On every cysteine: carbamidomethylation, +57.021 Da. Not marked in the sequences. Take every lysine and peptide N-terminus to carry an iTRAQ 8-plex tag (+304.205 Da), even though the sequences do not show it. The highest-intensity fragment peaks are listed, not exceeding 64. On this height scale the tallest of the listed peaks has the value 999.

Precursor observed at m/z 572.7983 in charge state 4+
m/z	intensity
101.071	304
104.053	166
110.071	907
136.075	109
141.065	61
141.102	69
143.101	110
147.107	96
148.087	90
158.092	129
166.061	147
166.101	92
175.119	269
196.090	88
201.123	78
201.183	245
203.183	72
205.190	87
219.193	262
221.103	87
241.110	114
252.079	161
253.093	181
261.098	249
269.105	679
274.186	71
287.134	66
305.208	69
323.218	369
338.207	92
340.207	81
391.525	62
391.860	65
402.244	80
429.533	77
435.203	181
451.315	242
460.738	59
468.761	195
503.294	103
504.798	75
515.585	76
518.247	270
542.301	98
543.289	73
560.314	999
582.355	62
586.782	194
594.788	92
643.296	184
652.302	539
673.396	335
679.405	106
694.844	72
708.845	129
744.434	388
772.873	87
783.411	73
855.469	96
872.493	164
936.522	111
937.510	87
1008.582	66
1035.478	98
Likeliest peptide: MHTTFEHDIQALGTQVR
Probability correct: 99%
Other contenders: none
Share of listed intensity explained: 51%
Cleavages seen: 10 of 16
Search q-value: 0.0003
Precursor neutral mass: 2287.164 Da
Order not shown by the fragments: M1-H7
Fragment matches:
101.071	304	immonium Q
104.053	166	immonium M
110.071	907	immonium H
136.075	109	none
141.065	61	none
141.102	69	none
143.101	110	none
147.107	96	none
148.087	90	none
158.092	129	y1-NH3
166.061	147	none
166.101	92	none
175.119	269	y1
196.090	88	none
201.123	78	none
201.183	245	none
203.183	72	none
205.190	87	none
219.193	262	none
221.103	87	none
241.110	114	none
252.079	161	none
253.093	181	HD internal
261.098	249	none
269.105	679	none
274.186	71	y2
287.134	66	GTQ internal
305.208	69	none
323.218	369	none
338.207	92	none
340.207	81	none
391.525	62	none
391.860	65	none
402.244	80	y3
429.533	77	none
435.203	181	b8^3
451.315	242	none
460.738	59	none
468.761	195	none
503.294	103	y4
504.798	75	none
515.585	76	b10^3
518.247	270	none
542.301	98	y5-H2O
543.289	73	y5-NH3
560.314	999	y5
582.355	62	none
586.782	194	none
594.788	92	b7^2
643.296	184	b8-H2O^2
652.302	539	b8^2
673.396	335	y6
679.405	106	none
694.844	72	none
708.845	129	b9^2
744.434	388	y7
772.873	87	b10^2
783.411	73	none
855.469	96	y8-NH3
872.493	164	y8
936.522	111	none
937.510	87	none
1008.582	66	none
1035.478	98	none

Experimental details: enzyme=trypsin. Measured on Q Exactive.